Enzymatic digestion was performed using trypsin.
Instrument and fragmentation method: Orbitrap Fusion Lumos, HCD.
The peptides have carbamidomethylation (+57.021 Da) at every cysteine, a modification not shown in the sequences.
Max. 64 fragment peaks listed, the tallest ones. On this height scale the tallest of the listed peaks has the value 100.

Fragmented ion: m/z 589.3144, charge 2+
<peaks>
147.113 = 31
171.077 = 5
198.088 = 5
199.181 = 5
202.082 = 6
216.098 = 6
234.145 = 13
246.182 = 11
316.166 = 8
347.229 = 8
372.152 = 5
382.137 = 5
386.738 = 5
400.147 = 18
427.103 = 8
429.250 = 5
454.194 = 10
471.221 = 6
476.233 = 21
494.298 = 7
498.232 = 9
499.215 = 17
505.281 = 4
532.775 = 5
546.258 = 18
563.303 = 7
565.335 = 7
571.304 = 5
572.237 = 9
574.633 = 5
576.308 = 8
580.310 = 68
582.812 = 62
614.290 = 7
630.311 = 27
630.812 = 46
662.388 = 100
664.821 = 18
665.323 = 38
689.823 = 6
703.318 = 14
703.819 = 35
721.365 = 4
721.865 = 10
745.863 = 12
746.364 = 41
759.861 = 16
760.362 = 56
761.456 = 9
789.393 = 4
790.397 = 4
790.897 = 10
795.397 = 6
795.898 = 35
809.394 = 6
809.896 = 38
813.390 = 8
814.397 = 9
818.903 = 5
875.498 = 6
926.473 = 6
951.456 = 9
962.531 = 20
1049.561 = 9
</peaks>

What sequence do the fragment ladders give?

With m/z 589.3144 and charge 2+, the precursor has a neutral mass of 1176.614 Da.

y series from the C-terminal end, starting value H2O + H+ (19.018):
y1 147.113: +128.095 = K
y2 234.145: +87.032 = S
y3 347.229: +113.084 = L/I
y4 494.298: +147.069 = F
y5 565.335: +71.037 = A
y6 662.388: +97.053 = P
y7 761.456: +99.068 = V
y8 875.498: +114.042 = N
y9 962.531: +87.033 = S
y10 1049.561: +87.030 = S
Subtract the last y ion from the whole peptide (MH+): 128.06 = Q

The matched peptide is QSSNVPAFLSK, calculated mass 1176.614 Da. Caveat: nothing in these steps tells L from I.

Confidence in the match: high
Assignments: y1 (147.113), b2-H2O (198.088), b2 (216.098), y2 (234.145), internal PAF (316.166), y3 (347.229), b4-NH3 (400.147), y8-H2O++ (429.250), y4 (494.298), b5-H2O (498.232), b5-NH3 (499.215), y5 (565.335), precursor-H2O++ (580.310), y6 (662.388), y7 (761.456), b8-H2O (813.390), b8-H2O isotope (814.397), y8 (875.498), b9-H2O (926.473), y9 (962.531), y10 (1049.561)